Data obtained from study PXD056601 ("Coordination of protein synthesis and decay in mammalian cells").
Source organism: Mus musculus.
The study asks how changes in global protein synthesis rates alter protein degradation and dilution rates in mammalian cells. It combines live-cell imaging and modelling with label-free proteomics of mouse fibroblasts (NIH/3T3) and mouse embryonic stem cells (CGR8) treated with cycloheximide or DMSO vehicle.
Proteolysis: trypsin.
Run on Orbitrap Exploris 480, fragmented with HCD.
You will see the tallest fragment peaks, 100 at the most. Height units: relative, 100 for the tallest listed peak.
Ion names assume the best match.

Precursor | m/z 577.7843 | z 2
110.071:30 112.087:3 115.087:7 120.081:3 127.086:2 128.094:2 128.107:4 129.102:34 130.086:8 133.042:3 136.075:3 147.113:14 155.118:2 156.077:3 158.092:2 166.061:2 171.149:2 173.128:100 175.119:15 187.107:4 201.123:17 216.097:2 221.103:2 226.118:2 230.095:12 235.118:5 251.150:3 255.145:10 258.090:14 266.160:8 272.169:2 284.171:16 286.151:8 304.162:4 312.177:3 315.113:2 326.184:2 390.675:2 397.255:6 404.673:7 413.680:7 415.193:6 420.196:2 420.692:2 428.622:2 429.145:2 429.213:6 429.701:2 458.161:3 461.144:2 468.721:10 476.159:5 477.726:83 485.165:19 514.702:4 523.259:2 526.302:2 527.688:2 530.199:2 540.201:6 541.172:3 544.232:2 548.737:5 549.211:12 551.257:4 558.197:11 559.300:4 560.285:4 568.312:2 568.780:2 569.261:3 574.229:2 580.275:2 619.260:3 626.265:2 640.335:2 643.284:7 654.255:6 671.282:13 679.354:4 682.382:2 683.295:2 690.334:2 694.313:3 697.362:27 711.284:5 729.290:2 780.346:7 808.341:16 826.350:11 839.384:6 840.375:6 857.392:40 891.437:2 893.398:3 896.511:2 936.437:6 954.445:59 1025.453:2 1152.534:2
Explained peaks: 110.071 H immonium, 129.102 y1-18, 130.086 y1-17, 133.042 C(cam) immonium, 147.113 y1, 173.128 a2, 201.123 b2, 230.095 internal-PC[Carbamidomethyl]-28, 251.150 internal-LH, 258.090 internal-PC[Carbamidomethyl], 266.160 y2-18, 284.171 y2, 315.113 internal-PC[Carbamidomethyl]G, 397.255 y3, 420.196 y7-18^2, 461.144 internal-C[Carbamidomethyl]GNE, 468.721 y8-18^2, 477.726 y8^2, 526.302 y4, 558.197 internal-PC[Carbamidomethyl]GNE, 568.780 precursor-18^2, 640.335 y5, 671.282 internal-PC[Carbamidomethyl]GNEL, 679.354 y6-18, 697.362 y6, 839.384 y7-18, 857.392 y7, 936.437 y8-18, 954.445 y8
Proposed sequence: TVPC[Carbamidomethyl]GNELHK, probability 99%
Modified residues: carbamidomethylation on C4 | Elemental formula: C48H79N15O16S | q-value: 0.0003 | Protein match: Ras-related protein Rab-31 (Rab31, Q921E2) | Observed mass: 1153.554 Da | Order not shown by the fragments: T1-V2